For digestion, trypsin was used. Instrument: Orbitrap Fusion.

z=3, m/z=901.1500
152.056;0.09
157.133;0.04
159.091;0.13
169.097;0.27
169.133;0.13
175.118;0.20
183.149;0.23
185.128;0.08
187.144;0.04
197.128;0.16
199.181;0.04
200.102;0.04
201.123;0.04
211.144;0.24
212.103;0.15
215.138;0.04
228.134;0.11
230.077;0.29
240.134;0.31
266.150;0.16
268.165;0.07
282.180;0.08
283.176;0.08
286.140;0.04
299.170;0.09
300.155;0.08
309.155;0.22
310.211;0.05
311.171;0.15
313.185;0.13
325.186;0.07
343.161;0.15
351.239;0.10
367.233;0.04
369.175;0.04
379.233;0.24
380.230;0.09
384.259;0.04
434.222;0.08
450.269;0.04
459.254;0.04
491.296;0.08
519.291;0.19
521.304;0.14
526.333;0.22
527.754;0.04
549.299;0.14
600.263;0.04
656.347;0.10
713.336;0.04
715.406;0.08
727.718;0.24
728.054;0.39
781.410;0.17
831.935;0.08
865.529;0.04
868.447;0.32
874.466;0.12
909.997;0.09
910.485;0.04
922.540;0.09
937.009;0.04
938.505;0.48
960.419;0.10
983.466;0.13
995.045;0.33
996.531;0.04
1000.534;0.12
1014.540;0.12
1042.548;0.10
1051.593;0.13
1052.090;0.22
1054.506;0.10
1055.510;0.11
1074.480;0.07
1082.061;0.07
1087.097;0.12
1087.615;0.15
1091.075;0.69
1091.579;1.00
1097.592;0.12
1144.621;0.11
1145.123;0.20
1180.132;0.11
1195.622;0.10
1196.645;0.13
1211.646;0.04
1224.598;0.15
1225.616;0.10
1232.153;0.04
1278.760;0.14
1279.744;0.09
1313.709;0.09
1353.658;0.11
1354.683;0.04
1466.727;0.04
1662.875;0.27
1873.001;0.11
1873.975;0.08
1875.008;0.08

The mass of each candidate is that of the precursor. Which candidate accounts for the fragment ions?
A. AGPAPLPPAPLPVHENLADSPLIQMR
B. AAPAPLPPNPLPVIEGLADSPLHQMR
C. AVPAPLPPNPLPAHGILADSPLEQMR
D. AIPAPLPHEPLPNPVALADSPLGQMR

AAPAPLPPNPLPVIEGLADSPLHQMR, labeled B. The matched b and y ions number 2 for A, 21 for B, 6 for C and 5 for D.

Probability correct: 0.99
Fragment ions: y1 175.118; b3 240.134; int(PAP) 266.150; int(APL) 282.180; a4 283.176; y4 2+ 286.140; int(IEG) 300.155; int(PPN) 309.155; int(LPV) 310.211; b4 311.171; int(NPL) 325.186; int(PAPL) 379.233; y3 434.222; int(PLPPN) 519.291; b6 521.304; y9 2+ 527.754; b8 715.406; y6 781.410; y15 2+ 831.935; y7 868.447; y17 2+ 937.009; y8 983.466; y19 2+ 1042.548; y9 1054.506; y9 isotope 1055.510; y20-H2O 2+ 1082.061; y20 2+ 1091.075; y20 2+ isotope 1091.579; y11 1224.598; y12 1353.658; y13 1466.727; y15 1662.875; y17 1873.001